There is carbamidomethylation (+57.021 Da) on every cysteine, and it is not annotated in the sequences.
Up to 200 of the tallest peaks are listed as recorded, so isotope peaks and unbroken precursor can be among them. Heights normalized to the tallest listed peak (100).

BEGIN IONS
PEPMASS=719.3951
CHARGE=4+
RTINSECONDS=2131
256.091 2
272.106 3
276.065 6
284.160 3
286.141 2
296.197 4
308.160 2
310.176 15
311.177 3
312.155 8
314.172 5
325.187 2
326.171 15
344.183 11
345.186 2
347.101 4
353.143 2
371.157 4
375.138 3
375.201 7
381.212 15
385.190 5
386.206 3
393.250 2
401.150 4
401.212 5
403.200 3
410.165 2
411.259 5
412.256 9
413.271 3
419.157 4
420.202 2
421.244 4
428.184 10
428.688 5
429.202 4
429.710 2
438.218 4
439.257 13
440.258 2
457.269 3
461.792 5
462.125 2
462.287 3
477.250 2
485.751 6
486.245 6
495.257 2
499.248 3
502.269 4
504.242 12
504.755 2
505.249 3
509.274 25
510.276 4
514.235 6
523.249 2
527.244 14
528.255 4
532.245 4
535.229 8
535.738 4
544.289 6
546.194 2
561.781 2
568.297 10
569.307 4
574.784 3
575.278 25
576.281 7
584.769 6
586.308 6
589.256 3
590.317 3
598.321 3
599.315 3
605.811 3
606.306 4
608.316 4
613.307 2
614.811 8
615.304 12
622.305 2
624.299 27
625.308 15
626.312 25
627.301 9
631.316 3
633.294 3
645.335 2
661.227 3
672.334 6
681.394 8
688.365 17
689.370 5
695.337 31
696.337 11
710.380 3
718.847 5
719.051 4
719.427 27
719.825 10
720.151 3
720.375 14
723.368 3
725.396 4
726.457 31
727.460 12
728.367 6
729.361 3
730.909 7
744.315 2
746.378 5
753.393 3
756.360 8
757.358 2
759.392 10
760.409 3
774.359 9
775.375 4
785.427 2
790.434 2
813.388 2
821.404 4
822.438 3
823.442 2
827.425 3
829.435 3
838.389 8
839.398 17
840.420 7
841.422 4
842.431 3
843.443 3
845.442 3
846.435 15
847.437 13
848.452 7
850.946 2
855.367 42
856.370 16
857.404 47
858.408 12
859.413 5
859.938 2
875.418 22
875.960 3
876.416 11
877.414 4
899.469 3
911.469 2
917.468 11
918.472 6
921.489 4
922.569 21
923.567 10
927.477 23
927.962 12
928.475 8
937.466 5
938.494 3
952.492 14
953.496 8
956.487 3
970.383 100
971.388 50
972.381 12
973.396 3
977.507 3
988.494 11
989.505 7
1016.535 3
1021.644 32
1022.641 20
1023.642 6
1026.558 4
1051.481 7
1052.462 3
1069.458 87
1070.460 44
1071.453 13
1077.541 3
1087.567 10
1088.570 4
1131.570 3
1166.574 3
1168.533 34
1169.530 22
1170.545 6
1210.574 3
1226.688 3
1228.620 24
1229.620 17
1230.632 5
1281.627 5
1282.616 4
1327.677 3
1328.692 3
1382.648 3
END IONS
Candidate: KLVSAAGVPVVPGSEGVVPDVASALAEAER, probability 90%
Bond coverage: 15 of 29
Observed mass: 2873.551 Da
Stretches of unproven order: K1-V8, P12-V17, A28-R30
Annotated peaks: 375.20 y3 +AER | 504.24 y4 +E | 575.28 y5 +A | 688.37 y6 +L | 759.39 y7 +A | 846.44 y8 +S | 917.47 y9 +A | 1016.54 y10 +V | 1131.57 y11 +D | 1228.62 y12 +P | 614.81 y12^2 | 1327.68 y13 +V | 927.48 y19^2 | 726.46 b8 | 412.26 b9^2 +P | 922.57 b10 +V | 461.79 b10^2 | 1021.64 b11 +V | 899.47 y9-H2O | 605.81 y12-H2O^2 | 606.31 y12-NH3^2 | 411.26 b4-NH3 | 921.49 b20-NH3^2 | 286.14 internal EGV | 296.20 internal VPV | 312.16 internal VPD | 314.17 internal LAE | 325.19 internal AGVP | 371.16 internal PGSE | 393.25 internal PVVP | 527.24 internal PGSEGV | 505.25 y4 M+1 | 576.28 y5 M+1 | 689.37 y6 M+1 | 727.46 b8 M+1 | 847.44 y8 M+1 | 918.47 y9 M+1 | 923.57 b10 M+1 | 1022.64 b11 M+1 | 1023.64 b11 M+2 | 1229.62 y12 M+1 | 1230.63 y12 M+2 | 1328.69 y13 M+1

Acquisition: Sample from Myxococcus xanthus DK 1622. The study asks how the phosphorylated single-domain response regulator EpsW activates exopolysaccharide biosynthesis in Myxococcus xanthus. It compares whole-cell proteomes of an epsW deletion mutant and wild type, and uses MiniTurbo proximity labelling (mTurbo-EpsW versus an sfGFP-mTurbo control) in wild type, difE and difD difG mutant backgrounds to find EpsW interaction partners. Sample details: strain: DK1622 background; material: cells. The protein sample was treated with trypsin for digestion. Instrument = Orbitrap Exploris 480; fragmentation = HCD.